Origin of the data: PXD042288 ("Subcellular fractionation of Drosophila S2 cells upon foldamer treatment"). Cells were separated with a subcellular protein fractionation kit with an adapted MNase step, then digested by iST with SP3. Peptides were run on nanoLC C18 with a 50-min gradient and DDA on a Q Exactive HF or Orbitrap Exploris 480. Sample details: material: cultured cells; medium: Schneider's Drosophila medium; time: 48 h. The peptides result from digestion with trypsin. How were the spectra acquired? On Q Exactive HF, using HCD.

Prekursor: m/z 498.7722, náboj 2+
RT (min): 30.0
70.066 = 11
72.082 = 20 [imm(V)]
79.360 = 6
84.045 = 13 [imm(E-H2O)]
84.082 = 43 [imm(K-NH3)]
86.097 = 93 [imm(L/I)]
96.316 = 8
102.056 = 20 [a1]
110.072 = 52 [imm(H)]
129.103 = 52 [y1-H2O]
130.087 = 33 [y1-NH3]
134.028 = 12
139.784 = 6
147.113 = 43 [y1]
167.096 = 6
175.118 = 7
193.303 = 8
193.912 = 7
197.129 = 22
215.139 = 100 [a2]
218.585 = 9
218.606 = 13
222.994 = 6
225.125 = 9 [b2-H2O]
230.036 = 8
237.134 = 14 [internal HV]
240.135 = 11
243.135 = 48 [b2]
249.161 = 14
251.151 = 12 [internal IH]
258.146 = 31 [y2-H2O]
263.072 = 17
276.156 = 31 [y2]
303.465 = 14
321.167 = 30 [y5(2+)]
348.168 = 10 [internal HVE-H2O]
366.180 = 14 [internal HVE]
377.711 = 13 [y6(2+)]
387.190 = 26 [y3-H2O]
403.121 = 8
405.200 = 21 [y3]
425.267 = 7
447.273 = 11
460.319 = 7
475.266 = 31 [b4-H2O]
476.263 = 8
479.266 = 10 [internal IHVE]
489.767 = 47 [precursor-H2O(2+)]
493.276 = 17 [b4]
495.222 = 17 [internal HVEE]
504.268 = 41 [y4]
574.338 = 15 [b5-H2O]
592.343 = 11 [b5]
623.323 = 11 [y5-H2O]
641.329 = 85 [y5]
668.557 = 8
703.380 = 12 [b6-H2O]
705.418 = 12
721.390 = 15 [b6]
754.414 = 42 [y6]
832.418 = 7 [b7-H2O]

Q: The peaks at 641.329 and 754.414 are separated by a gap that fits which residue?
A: The distance between the peaks is 113.085, which fits the residue mass of leucine or isoleucine (L/I), 113.084.

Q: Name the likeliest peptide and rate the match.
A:
  ELIHVEEK | very strong, 99%

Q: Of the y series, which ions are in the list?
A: y1, y2, y3, y4, y5 and y6.

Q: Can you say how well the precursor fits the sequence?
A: The error is +1.1 ppm relative to the theoretical m/z of 498.7717.

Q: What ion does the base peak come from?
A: The peak at m/z 215.139 is assigned to a2, which represents the first 2 residues (EL), charge 1+, minus CO.

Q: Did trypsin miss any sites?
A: Zero missed sites.